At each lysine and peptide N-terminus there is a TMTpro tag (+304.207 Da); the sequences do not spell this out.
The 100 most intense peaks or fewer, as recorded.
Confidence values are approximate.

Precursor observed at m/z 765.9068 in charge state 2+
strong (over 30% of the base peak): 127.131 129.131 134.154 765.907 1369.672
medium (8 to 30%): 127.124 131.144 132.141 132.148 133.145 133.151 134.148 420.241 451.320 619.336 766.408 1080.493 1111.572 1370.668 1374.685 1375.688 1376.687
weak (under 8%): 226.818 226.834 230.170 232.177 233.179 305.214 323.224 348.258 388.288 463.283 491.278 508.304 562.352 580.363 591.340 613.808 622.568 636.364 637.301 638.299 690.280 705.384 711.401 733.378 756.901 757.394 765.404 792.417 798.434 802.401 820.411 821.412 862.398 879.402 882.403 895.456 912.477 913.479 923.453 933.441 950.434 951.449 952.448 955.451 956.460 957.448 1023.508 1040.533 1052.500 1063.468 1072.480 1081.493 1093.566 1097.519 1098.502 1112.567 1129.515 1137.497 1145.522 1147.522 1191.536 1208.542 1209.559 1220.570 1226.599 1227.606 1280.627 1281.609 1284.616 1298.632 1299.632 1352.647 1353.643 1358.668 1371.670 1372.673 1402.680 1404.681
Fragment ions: 451.320: y1 +K | 580.363: y2 +E | 711.401: y3 +M | 798.434: y4 +S | 912.477: y5 +N | 1040.533: y6 +Q | 1111.572: y7 +A | 420.241: b1 +D | 491.278: b2 +A | 619.336: b3 +Q | 733.378: b4 +N | 820.411: b5 +S | 951.449: b6 +M | 1080.493: b7 +E | 562.352: y2-H2O | 895.456: y5-NH3 | 1023.508: y6-NH3 | 1093.566: y7-H2O | 802.401: b5-H2O | 933.441: b6-H2O | 1063.468: b7-NH3 | 463.283: a2 | 591.340: a3 | 705.384: a4 | 792.417: a5 | 923.453: a6 | 1052.500: a7 | 756.901: precursor-H2O^2 | 757.394: precursor-NH3^2 | 765.907: precursor^2 | 305.214: intact tag | 127.124: reporter ion | 127.131: reporter ion | 129.131: reporter ion | 131.144: reporter ion | 132.141: reporter ion | 132.148: reporter ion | 133.145: reporter ion | 133.151: reporter ion | 134.148: reporter ion | 134.154: reporter ion | 766.408: precursor^2 13C | 821.412: b5 13C | 913.479: y5 13C | 952.448: b6 13C | 1081.493: b7 13C | 1112.567: y7 13C
Matches:
1) DAQNSMEK - almost certain, 99%
Modified residues: only the fixed ones
Calculated mass: 1529.8005 Da
Mass error: -0.9 ppm
Explained intensity: 72%
Cleavages seen: 7 of 7
Organism: Bdellovibrio bacteriovorus
Measured neutral mass: 1529.799 Da
Order not shown by the fragments: none

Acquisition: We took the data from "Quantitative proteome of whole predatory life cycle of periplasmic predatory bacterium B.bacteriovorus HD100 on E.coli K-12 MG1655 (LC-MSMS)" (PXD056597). The sample derives from Bdellovibrio bacteriovorus HD100. The sample: strain: HD100 and K-12 MG1655; material: cell pellet; genotype: wild type; medium: Ca/HEPES buffer. Digestion protease: trypsin. Acquisition was done on Orbitrap Fusion Lumos.